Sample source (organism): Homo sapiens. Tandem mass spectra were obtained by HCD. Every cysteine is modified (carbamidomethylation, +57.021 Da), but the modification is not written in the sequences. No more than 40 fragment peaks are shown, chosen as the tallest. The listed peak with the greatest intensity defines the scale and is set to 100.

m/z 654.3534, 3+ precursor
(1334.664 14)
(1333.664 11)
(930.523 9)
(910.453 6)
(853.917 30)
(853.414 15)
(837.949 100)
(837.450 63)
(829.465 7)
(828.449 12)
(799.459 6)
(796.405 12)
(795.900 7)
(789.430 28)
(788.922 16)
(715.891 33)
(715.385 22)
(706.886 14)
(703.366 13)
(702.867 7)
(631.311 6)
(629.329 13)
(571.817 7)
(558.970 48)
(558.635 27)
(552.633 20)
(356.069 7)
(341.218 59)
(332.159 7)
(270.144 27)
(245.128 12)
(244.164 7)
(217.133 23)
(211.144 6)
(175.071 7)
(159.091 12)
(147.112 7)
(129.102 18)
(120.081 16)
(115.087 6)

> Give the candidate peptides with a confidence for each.
SSLPFSVEALMSDKKPPK
Estimated probability: 0.99

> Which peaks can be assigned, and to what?
120.081 = imm. F, 129.102 = y1-H2O, 147.112 = y1, 175.071 = b2, 244.164 = y2, 270.144 = b3-H2O, 332.159 = internal PFS, 341.218 = y3, 558.635 = y15^3, 558.970 = y15^3 13C, 631.311 = internal PFSVEA, 706.886 = y13-NH3^2, 715.385 = y13^2, 715.891 = y13^2 13C, 788.922 = y14^2, 789.430 = y14^2 13C, 799.459 = y7, 828.449 = y15-H2O^2, 837.450 = y15^2, 837.949 = y15^2 13C